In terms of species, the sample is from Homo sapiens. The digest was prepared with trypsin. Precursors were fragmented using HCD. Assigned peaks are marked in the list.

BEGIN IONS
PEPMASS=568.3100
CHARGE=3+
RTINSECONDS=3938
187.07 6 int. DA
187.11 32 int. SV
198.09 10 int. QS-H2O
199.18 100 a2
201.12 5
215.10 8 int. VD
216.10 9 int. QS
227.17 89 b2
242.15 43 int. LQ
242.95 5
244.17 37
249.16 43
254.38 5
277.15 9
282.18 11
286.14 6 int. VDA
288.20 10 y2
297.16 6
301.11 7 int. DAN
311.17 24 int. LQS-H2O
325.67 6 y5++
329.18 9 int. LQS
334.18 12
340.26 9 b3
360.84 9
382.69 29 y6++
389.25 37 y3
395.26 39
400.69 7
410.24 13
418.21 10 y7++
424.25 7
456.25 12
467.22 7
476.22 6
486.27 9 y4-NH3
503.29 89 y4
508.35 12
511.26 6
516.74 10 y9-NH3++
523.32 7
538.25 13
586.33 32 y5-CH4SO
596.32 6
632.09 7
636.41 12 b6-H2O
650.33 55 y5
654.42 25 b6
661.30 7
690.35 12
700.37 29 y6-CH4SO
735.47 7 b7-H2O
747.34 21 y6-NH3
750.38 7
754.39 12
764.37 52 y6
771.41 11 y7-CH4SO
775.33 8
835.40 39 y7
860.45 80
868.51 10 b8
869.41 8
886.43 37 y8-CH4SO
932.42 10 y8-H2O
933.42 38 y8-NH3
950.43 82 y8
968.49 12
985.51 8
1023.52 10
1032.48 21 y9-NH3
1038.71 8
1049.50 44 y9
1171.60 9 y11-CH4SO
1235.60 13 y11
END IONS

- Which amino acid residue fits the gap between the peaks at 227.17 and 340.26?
  Observed difference: 113.09. Matching residue: leucine or isoleucine (L/I). Residue mass: 113.08.

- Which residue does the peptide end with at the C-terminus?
  Residue: arginine (R).

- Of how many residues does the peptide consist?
  15 residues long.

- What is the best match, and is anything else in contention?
  LLLQSVVDANM(+15.99)NTLR
Confidence in the match: 99%
Lower-ranked matches: nothing close

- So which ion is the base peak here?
  m/z 199.18 is identified as a2, representing the first 2 residues (LL), charge 1+, minus CO.

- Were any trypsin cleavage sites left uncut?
  No missed sites.

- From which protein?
  Beta-mannosidase (MANBA, O00462), residues 374 to 388.

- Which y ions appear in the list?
  y2, y3, y4, y5, y6, y7, y8, y9 and y11.